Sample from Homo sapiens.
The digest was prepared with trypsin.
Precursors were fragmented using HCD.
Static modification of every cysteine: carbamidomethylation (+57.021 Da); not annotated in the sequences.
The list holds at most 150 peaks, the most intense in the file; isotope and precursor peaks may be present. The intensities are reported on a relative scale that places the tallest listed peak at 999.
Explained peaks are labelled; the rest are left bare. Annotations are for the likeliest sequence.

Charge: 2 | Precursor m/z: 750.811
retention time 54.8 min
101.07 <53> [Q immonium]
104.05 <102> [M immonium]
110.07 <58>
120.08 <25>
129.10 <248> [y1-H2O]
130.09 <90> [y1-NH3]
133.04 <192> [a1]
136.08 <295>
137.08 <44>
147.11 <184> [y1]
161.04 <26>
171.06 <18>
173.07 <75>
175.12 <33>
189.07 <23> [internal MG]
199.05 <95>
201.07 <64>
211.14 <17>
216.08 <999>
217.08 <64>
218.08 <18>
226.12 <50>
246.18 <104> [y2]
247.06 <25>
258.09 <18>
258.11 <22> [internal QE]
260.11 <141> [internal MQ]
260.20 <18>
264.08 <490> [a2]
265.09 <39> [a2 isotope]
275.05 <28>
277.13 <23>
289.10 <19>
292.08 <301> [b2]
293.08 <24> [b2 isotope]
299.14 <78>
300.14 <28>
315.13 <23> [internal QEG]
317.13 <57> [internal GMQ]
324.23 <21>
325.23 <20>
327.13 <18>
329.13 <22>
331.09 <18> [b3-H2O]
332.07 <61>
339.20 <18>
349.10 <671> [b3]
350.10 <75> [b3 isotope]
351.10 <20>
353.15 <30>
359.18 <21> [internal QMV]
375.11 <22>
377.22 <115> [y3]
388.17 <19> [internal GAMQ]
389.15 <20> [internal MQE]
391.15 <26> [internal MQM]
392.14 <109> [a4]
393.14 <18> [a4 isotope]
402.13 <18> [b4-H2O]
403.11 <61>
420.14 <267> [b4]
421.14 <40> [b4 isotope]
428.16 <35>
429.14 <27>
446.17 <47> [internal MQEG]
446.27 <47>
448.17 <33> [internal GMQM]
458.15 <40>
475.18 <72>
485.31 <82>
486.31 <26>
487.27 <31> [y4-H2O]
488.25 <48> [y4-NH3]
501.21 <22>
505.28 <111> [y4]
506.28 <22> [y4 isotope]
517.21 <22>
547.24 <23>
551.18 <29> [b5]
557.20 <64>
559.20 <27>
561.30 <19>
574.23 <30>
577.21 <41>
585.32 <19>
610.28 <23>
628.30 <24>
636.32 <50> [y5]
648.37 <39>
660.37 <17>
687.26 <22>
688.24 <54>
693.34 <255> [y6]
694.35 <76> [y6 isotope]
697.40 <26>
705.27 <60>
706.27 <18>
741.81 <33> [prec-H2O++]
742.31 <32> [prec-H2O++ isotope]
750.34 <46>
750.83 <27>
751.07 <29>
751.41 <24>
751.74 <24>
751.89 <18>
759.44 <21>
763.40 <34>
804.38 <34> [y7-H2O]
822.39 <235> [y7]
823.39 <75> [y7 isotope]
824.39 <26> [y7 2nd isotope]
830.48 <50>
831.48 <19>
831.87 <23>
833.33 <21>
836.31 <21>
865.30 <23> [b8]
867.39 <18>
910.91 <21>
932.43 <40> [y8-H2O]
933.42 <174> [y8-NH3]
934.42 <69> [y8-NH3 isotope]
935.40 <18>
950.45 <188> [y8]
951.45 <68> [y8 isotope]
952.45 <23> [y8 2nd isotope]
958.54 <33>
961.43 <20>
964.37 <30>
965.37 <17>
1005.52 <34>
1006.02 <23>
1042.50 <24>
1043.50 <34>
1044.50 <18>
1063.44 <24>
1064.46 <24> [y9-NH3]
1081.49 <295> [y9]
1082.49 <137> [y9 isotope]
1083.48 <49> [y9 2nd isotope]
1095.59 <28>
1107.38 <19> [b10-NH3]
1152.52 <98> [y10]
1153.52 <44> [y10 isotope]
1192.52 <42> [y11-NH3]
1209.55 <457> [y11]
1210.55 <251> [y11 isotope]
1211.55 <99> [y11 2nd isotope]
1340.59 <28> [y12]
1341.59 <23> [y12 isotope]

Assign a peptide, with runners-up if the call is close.
CMGAMQEGMQMVK
Confidence: high
Not ruled out: -

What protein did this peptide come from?
1-phosphatidylinositol 4,5-bisphosphate phosphodiesterase eta-2 (PLCH2, O75038), residues 45 to 57.

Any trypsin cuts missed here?
It has none.